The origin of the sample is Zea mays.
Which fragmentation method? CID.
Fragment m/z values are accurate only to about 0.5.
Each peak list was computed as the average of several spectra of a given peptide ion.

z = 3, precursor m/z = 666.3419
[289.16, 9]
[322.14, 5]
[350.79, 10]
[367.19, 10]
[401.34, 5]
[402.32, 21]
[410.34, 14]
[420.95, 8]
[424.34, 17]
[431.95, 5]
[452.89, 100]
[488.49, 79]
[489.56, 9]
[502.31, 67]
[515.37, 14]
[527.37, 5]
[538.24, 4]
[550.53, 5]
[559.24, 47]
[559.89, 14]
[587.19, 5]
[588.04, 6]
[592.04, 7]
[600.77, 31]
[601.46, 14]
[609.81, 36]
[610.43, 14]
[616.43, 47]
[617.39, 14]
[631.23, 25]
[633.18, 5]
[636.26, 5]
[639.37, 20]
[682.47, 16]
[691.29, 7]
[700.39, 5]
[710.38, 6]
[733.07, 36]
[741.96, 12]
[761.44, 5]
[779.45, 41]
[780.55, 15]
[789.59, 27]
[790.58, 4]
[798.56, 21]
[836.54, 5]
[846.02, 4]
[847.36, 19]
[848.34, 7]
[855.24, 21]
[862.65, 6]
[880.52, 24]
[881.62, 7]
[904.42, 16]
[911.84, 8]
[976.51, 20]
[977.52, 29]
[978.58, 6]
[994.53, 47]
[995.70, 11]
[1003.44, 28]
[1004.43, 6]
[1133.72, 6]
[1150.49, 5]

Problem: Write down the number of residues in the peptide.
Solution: Peptide length = 15 residues.

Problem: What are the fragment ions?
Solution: 452.89 is b6 2+; 502.31 is b7 2+; 994.53 is y8; 616.43 is y5; 559.24 is b8 2+; 779.45 is y6; 609.81 is b9 2+; 733.07 is b11-H2O 2+; 600.77 is b9-H2O 2+; 977.52 is y8-NH3; 1003.44 is b7; 789.59 is b12-H2O 2+; 880.52 is y7; 855.24 is b13 2+; 798.56 is b12 2+; 402.32 is y3; 976.51 is y8-H2O; 847.36 is b5; 424.34 is b5 2+; 682.47 is b10-H2O 2+ or b4-H2O; 904.42 is b6; 780.55 is y6 isotope; 515.37 is y4; 617.39 is y5 isotope; 741.96 is b11 2+; 995.70 is y8 isotope; 367.19 is b1; 350.79 is b4 2+; 289.16 is y2; 691.29 is b10 2+; 848.34 is b5 isotope; 881.62 is y7 isotope; 1004.43 is b7 isotope; 978.58 is y8-NH3 isotope; 700.39 is b4; 761.44 is y6-H2O; 322.14 is b3 2+; 1150.49 is y10; 846.02 is b13-H2O 2+

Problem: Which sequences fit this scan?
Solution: [+229.1629]-HM[+15.9949]EGFGVNTYTLINR
ID confidence: confident, 99%

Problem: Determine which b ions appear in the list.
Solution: b1, b3, b4, b5, b6, b7, b8, b9, b10, b11, b12 and b13.

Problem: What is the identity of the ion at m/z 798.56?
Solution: m/z 798.56 is assigned as b12 2+, that is, the first 12 residues (HMEGFGVNTYTL), charge 2+.